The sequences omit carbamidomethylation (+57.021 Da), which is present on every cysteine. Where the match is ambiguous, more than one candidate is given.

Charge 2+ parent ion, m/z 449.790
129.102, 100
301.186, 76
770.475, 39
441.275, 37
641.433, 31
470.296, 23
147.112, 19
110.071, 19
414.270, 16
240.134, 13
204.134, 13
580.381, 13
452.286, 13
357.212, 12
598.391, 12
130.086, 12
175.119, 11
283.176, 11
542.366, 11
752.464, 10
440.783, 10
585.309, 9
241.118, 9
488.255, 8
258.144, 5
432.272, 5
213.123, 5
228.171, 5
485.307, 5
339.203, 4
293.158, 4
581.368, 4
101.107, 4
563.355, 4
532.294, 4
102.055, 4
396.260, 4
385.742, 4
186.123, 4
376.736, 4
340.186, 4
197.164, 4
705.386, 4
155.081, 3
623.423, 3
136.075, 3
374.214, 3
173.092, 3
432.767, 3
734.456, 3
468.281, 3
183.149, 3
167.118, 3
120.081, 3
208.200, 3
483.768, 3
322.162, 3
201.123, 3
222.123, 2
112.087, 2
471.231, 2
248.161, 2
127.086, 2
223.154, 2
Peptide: KEVKLPGK - confident, 99%
Mods: none | Elemental formula: C41H75N11O11 | Bond coverage: 7 of 7 | From protein: Heterochromatin protein 1-binding protein 3 (HP1BP3, Q5SSJ5) | Observed mass: 897.565 Da | Order not fixed by the main ion series: none
Assigned peaks: a1+ at 101.107 | imm(E) at 102.055 | internal-PG-CO at 127.086 | y1-H2O+ at 129.102 | y1-NH3+ at 130.086 | y1+ at 147.112 | internal-PG at 155.081 | y2-H2O+ at 186.123 | y2+ at 204.134 | internal-VK at 228.171 | b2-H2O+ at 240.134 | b2-NH3+ at 241.118 | b2+ at 258.144 | y3-H2O+ at 283.176 | y3+ at 301.186 | b3-H2O+ at 339.203 | b3-NH3+ at 340.186 | b3+ at 357.212 | b7++ at 376.736 | y7++ at 385.742 | y4-H2O+ at 396.260 | y4+ at 414.270 | parent-H2O++ at 440.783 | parent-NH3++ at 441.275 | b4-NH3+ at 468.281 | internal-EVKL at 470.296 | b4+ at 485.307 | y5+ at 542.366 | b5-H2O+ at 580.381 | b5-NH3+ at 581.368 | b5+ at 598.391 | y6+ at 641.433 | b7-H2O+ at 734.456 | b7+ at 752.464 | y7+ at 770.475

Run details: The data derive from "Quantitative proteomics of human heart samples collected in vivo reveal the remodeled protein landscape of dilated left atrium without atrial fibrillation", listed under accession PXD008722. The origin of the sample is Homo sapiens. Experimental condition: material: right atrium biopsy; clinical group: mitral valve regurgitation; fraction: 3. Cleaved with trypsin. Precursors were fragmented using HCD; instrument: Q Exactive.